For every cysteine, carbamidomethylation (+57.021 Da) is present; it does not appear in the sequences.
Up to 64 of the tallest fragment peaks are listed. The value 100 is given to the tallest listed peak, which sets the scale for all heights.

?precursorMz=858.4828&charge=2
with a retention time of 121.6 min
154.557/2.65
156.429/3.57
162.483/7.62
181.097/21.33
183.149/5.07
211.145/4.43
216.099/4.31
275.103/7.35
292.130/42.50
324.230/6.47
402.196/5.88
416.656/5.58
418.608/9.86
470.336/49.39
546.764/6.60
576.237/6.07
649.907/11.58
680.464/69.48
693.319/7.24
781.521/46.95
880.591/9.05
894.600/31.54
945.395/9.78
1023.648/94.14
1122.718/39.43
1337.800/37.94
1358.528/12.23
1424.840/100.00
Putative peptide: YQSSQVELTPLPLLK (high, 99%)
Molecular formula: C79H130N18O24 | Error: +0.3 ppm | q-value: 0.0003 | Measured neutral mass: 1714.951 Da | Residues the ladder does not order: Y1-Q2, S4-Q5, P10-L11, P12-K15
Annotation: 470.336 y4 | 680.464 y6 | 781.521 y7 | 894.600 y8 | 1023.648 y9 | 1122.718 y10 | 1337.800 y12 | 1424.840 y13 | 292.130 b2 | 693.319 b6 | 275.103 b2-NH3 | 576.237 b5-H2O | 183.149 internal PL-CO | 211.145 internal PL | 216.099 internal QS | 324.230 internal LPL

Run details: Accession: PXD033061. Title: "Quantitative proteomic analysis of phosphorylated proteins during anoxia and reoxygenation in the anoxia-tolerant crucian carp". Taxonomy: Carassius carassius. Experimental condition: material: brain; extract: phosphopeptides (TiO2 enrichment). Digestion: trypsin. The mass spectrometer used for acquisition was Q Exactive.